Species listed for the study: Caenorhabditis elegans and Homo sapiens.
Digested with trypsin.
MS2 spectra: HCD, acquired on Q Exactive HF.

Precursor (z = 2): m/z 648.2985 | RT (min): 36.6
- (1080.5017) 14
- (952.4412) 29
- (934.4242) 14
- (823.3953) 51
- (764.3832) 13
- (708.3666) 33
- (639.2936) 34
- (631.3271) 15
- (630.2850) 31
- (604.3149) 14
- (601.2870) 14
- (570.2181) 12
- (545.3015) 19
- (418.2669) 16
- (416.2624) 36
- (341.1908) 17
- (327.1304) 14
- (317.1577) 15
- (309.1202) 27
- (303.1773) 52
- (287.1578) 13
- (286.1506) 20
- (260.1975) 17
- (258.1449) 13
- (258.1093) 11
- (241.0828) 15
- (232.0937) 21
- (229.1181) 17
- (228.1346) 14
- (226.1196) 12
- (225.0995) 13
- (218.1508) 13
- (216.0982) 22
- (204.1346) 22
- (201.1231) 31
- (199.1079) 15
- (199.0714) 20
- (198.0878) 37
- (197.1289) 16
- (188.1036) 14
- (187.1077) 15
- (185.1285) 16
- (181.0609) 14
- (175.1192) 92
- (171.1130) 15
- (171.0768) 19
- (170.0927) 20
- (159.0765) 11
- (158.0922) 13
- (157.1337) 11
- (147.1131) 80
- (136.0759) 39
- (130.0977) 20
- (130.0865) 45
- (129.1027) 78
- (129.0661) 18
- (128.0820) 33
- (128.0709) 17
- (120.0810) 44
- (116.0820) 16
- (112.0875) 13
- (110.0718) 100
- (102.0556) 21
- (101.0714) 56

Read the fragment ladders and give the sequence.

The 2+ precursor ion, m/z 648.2985, has neutral mass 1294.582 Da.

Start at 19.018 (water plus a proton) and follow the y series from the C-terminus:
y1 175.1192: +156.1014 = R
y2 303.1773: +128.0581 = Q
y3 416.2624: +113.0851 = L/I
y4 545.3015: +129.0391 = E
y5 708.3666: +163.0651 = Y
y6 823.3953: +115.0287 = D
y7 952.4412: +129.0459 = E
y8 1080.5017: +128.0605 = Q
From the final y ion to the full peptide (MH+): 215.09 = a gap that fits N + T, or Q + S (order open)

So far the sequence reads (215.09 Da)QEDYELQR, with masses in place of the unread parts. Leu and Ile weigh the same, so both are written L.

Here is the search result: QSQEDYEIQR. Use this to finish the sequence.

QS accounts for the 215.09 gap (calc. 215.091).
Whole peptide: calculated 1294.579 Da, measured 1294.582.

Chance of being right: 99%
Interpreted peaks: {"101.0714": "a1", "102.0556": "Imm-E", "112.0875": "Imm-R-NH3", "136.0759": "Imm-Y", "158.0922": "y1-NH3", "175.1192": "y1", "188.1036": "a2", "198.0878": "b2-H2O", "199.0714": "b2-NH3", "216.0982": "b2", "286.1506": "y2-NH3", "303.1773": "y2", "327.1304": "b3-NH3", "416.2624": "y3", "545.3015": "y4", "570.2181": "b5-H2O", "639.2936": "p-H2O²⁺", "708.3666": "y5", "823.3953": "y6", "934.4242": "y7-H2O", "952.4412": "y7", "1080.5017": "y8"}